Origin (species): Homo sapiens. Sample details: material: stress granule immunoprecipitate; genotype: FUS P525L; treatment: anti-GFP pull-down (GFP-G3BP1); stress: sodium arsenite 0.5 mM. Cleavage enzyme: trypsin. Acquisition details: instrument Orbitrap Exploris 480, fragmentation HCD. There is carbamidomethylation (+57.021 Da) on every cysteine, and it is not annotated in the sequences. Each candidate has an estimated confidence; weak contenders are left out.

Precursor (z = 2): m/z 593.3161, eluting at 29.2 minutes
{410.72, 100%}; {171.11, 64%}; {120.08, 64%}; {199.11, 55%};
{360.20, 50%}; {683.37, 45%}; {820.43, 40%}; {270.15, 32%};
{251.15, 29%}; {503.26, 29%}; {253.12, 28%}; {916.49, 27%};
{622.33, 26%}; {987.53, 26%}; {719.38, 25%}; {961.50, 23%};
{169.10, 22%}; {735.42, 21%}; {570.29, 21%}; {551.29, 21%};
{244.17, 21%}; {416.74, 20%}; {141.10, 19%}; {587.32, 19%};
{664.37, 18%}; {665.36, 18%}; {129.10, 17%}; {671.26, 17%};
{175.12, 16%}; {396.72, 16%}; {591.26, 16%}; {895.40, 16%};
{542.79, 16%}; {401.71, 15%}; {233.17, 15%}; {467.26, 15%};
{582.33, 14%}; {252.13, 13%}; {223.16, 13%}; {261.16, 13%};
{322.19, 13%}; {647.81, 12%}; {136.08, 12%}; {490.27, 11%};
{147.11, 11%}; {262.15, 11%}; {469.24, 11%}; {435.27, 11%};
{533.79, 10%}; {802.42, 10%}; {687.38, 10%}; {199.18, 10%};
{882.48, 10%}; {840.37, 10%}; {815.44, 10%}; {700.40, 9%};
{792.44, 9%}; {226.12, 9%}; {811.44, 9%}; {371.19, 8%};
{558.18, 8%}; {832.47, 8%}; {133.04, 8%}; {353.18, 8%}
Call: TPATQAIHIFS - 0.99
Elemental formula: C54H84N14O16 | Calculated mass: 1184.6190 Da | Precursor error: -1.1 ppm | Cleavages seen: 9 of 10 | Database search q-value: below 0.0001 | Source protein: RNA-binding protein MEX3D (MEX3D, Q86XN8) | Protein positions: 641-651 | Taxon: Homo sapiens | Stretches of unproven order: F10-S11
Fragment annotation:
120.08 → immonium F
141.10 → int. PA-CO
169.10 → int. PA
171.11 → a2
199.11 → b2
223.16 → int. IH-CO
233.17 → int. IF-CO
251.15 → int. IH
252.13 → b3-H2O
253.12 → y2
261.16 → int. IF
270.15 → b3
322.19 → int. AIH
353.18 → b4-H2O
371.19 → b4
401.71 → b8-H2O 2+
410.72 → b8 2+
435.27 → int. AIHI
467.26 → b9 2+
469.24 → int. PATQA
503.26 → y4
533.79 → y10-H2O 2+
542.79 → y10 2+
570.29 → b6
582.33 → int. PATQAI
665.36 → b7-H2O
683.37 → b7
687.38 → y6
792.44 → a8
802.42 → b8-H2O
815.44 → y7
820.43 → b8
916.49 → y8
987.53 → y9